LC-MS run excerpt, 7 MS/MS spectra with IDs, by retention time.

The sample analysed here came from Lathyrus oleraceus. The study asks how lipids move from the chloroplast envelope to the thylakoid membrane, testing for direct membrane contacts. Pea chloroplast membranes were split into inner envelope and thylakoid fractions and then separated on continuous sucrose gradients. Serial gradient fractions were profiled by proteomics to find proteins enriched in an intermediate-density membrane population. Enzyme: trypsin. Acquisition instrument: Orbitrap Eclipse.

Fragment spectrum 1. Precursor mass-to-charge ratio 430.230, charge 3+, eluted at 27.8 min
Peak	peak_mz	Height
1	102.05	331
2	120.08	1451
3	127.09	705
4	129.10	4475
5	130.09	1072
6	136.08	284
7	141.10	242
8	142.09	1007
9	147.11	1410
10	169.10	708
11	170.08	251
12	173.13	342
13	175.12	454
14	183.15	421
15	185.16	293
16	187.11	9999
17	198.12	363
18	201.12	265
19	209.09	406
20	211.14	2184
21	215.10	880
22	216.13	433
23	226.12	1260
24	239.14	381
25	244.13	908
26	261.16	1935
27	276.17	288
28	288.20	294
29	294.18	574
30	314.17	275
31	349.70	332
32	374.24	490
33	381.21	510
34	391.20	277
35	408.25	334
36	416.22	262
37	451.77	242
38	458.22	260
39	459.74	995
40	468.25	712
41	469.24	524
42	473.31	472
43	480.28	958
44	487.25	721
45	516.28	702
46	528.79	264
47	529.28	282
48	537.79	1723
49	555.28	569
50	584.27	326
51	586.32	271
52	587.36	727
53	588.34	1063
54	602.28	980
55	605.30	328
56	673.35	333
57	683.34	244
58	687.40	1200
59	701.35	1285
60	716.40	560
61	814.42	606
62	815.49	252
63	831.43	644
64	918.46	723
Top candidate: DVDGSKVDVINK
Certainty: 0.99
Theoretical neutral mass: 1287.6670 Da | Share of listed intensity explained: 60%
Peaks accounted for:
mz,ion
147.11,y1
261.16,y2
374.24,y3
473.31,y4
588.34,y5
687.40,y6
815.49,y7
408.25,y7^2
451.77,y8^2
480.28,y9^2
537.79,y10^2
215.10,b2
602.28,b6
701.35,b7
458.22,b9^2
129.10,y1-18
130.09,y1-17
244.13,y2-17
528.79,y10-18^2
529.28,y10-17^2
584.27,b6-18
683.34,b7-18
187.11,a2
673.35,a7
198.12,internal SK-18
216.13,internal SK
314.17,internal VDV
Likely also present: FKDVDESSSFK, 3+, precursor 430.21. Ions: b2 276.17, y2 294.18, y3 381.21, b3 391.20, y4 468.25, y5 555.28, b5 605.30

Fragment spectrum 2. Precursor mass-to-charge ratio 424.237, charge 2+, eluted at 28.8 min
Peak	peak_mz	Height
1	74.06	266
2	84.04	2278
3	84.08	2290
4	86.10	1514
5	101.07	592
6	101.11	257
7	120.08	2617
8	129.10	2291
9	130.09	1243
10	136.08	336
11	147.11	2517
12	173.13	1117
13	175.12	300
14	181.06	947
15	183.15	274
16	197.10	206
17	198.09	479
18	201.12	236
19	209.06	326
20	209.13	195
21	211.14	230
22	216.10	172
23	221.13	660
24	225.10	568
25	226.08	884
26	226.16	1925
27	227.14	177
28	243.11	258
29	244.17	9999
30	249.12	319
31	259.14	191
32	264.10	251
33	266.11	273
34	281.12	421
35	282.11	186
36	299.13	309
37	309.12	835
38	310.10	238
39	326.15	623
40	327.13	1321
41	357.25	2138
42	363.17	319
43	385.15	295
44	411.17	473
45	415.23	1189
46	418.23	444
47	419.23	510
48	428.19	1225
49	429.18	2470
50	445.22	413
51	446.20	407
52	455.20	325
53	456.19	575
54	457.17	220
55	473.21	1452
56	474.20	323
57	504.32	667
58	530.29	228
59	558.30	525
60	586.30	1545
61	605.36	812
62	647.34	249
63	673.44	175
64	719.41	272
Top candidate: QNTFLPK
Certainty: 0.99
Theoretical neutral mass: 846.4600 Da | Share of listed intensity explained: 74%
Peaks accounted for:
mz,ion
147.11,y1
244.17,y2
357.25,y3
504.32,y4
605.36,y5
719.41,y6
243.11,b2
129.10,y1-18
130.09,y1-17
226.16,y2-18
227.14,y2-17
225.10,b2-18
226.08,b2-17
326.15,b3-18
327.13,b3-17
473.21,b4-18
474.20,b4-17
586.30,b5-18
101.07,a1
415.23,precursor-18^2
183.15,internal LP-28
198.09,internal NT-18
211.14,internal LP
216.10,internal NT
221.13,internal TF-28
249.12,internal TF
363.17,internal NTF
74.06,immonium T
84.04,immonium Q-17
84.08,immonium K-17
86.10,immonium L/I
101.11,immonium K
120.08,immonium F

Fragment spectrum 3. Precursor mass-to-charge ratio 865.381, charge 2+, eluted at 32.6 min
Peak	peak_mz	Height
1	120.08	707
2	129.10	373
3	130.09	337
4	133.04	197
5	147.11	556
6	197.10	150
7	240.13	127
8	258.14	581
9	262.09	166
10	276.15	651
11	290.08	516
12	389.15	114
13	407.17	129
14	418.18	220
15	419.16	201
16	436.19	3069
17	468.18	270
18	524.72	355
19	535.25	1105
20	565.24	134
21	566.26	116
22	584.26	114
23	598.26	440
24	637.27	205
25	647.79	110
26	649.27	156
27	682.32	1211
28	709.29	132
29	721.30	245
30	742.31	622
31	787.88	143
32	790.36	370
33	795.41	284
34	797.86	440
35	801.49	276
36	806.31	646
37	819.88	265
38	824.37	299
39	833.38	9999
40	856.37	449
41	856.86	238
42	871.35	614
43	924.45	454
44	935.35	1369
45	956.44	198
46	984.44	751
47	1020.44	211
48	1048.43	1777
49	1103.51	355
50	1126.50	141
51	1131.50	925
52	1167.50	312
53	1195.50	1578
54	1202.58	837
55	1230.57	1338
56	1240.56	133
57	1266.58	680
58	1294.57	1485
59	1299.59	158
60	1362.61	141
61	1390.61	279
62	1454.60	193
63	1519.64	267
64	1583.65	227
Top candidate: GREM(ox)NSDEIFVC(cam)EK
Certainty: 0.99
Theoretical neutral mass: 1728.7447 Da | Share of listed intensity explained: 88%
Peaks accounted for:
mz,ion
147.11,y1
276.15,y2
436.19,y3
535.25,y4
682.32,y5
795.41,y6
924.45,y7
1240.56,y10
806.31,b7
935.35,b8
468.18,b8^2
1048.43,b9
524.72,b9^2
1195.50,b10
598.26,b10^2
1294.57,b11
647.79,b11^2
1454.60,b12
1583.65,b13
129.10,y1-18
130.09,y1-17
258.14,y2-18
418.18,y3-18
419.16,y3-17
197.10,b2-17
742.31,b7-64
871.35,b8-64
984.44,b9-64
1131.50,b10-64
1230.57,b11-64
1390.61,b12-64
1519.64,b13-64
1020.44,a9
1167.50,a10
1266.58,a11
833.38,precursor-64^2
856.37,precursor-18^2
856.86,precursor-17^2
262.09,internal M(ox)N
290.08,internal C(cam)E
389.15,internal VC(cam)E
120.08,immonium F
133.04,immonium C(cam)

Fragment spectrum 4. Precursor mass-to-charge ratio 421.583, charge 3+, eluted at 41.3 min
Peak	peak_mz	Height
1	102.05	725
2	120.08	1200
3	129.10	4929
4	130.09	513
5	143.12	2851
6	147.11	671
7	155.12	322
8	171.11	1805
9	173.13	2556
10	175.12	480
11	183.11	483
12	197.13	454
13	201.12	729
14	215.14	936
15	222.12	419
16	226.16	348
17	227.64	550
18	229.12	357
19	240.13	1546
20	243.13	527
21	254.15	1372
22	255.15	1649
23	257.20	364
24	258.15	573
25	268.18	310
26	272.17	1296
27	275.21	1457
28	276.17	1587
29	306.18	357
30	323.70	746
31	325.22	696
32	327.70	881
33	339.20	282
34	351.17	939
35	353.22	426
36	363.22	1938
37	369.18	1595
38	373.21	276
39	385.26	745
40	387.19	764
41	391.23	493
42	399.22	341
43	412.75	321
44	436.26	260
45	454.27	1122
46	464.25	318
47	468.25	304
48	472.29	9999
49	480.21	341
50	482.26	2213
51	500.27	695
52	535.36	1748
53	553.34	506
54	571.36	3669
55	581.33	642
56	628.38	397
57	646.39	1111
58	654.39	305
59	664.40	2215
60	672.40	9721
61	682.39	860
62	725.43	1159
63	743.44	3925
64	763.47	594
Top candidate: EKEIVELFKK
Certainty: 0.99
Theoretical neutral mass: 1261.7282 Da | Share of listed intensity explained: 29%
Peaks accounted for:
mz,ion
147.11,y1
275.21,y2
535.36,y4
268.18,y4^2
664.40,y5
763.47,y6
258.15,b2
387.19,b3
500.27,b4
129.10,y1-18
130.09,y1-17
257.20,y2-18
646.39,y5-18
323.70,y5-18^2
240.13,b2-18
369.18,b3-18
482.26,b4-18
581.33,b5-18
102.05,a1
120.08,immonium F
Likely also present: VATVSLPR, 2+, precursor 421.76. Ions: b2 171.11, y1 175.12, y3 385.26, y4 472.29, y5 571.36, y6 672.40, y7 743.44

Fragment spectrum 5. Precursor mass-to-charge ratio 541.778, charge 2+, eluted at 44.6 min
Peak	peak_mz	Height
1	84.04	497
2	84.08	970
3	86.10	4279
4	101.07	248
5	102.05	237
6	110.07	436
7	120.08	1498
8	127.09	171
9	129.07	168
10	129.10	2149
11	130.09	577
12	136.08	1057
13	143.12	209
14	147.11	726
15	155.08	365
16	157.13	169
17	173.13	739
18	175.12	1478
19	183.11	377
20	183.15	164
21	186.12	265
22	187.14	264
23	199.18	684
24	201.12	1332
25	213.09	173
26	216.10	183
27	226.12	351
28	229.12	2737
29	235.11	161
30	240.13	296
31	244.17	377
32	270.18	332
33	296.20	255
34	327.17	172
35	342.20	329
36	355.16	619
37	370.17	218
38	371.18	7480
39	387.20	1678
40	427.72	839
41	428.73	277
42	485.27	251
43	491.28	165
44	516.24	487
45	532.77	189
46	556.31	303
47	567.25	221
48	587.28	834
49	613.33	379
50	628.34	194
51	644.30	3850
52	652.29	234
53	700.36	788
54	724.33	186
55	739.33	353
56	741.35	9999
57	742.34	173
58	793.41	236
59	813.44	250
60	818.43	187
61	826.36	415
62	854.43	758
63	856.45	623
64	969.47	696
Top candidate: IDLPGAEPDR
Certainty: 0.99
Theoretical neutral mass: 1081.5404 Da | Share of listed intensity explained: 71%
Peaks accounted for:
mz,ion
175.12,y1
387.20,y3
516.24,y4
587.28,y5
644.30,y6
741.35,y7
371.18,y7^2
854.43,y8
427.72,y8^2
969.47,y9
229.12,b2
342.20,b3
793.41,b8
370.17,y3-17
724.33,y7-17
201.12,a2
532.77,precursor-18^2
101.07,internal GA-28
127.09,internal PG-28
129.07,internal GA
155.08,internal PG
213.09,internal PD
226.12,internal PGA
355.16,internal PGAE
84.04,immonium E-18
86.10,immonium L/I
102.05,immonium E

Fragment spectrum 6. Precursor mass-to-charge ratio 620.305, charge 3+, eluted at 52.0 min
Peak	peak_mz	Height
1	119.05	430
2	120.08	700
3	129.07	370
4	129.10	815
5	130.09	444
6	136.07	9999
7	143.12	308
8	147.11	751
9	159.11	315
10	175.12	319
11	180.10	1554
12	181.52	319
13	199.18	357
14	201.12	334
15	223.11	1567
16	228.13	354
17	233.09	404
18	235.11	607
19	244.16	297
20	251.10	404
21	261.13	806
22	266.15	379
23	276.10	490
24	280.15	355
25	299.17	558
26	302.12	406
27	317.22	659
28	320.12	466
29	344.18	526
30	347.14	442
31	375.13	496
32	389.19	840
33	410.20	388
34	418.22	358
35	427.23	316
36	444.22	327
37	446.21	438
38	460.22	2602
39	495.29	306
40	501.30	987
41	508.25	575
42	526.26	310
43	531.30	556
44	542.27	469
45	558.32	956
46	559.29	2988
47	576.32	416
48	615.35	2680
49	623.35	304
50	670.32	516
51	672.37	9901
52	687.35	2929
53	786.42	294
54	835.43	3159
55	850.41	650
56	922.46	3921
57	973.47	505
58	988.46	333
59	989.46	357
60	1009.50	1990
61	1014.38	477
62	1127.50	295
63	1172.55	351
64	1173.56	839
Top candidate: LM(ox)QAVQYSSYGGGPSGLK
Certainty: 0.99
Theoretical neutral mass: 1857.8931 Da | Share of listed intensity explained: 81%
Peaks accounted for:
mz,ion
147.11,y1
317.22,y3
159.11,y3^2
501.30,y5
558.32,y6
615.35,y7
672.37,y8
835.43,y9
418.22,y9^2
922.46,y10
1009.50,y11
1172.55,y12
261.13,b2
389.19,b3
460.22,b4
559.29,b5
687.35,b6
850.41,b7
129.10,y1-18
130.09,y1-17
299.17,y7-18^2
495.29,b5-64
542.27,b5-17
623.35,b6-64
670.32,b6-17
786.42,b7-64
531.30,a5
223.11,internal YS-28
228.13,internal VQ
233.09,internal YS-18
251.10,internal YS
276.10,internal M(ox)Q
347.14,internal M(ox)QA
427.23,internal QAVQ
446.21,internal M(ox)QAV
136.07,immonium Y

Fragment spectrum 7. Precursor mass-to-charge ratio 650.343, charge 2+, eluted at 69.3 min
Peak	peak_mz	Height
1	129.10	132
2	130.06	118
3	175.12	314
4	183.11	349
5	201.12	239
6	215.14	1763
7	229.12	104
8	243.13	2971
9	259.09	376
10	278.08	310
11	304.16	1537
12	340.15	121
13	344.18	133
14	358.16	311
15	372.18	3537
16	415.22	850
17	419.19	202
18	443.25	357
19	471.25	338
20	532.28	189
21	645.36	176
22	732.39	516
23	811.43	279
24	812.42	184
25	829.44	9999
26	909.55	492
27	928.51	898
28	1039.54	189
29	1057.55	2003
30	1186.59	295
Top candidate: IEEVPSLLDER
Certainty: 0.99
Theoretical neutral mass: 1298.6718 Da | Share of listed intensity explained: 96%
Peaks accounted for:
mz,ion
175.12,y1
304.16,y2
419.19,y3
532.28,y4
645.36,y5
732.39,y6
829.44,y7
415.22,y7^2
928.51,y8
1057.55,y9
1186.59,y10
243.13,b2
372.18,b3
471.25,b4
811.43,y7-18
812.42,y7-17
1039.54,y9-18
215.14,a2
344.18,a3
443.25,a4
183.11,internal SL-18
201.12,internal SL
229.12,internal EV
259.09,internal EE
340.15,internal EEV-18
358.16,internal EEV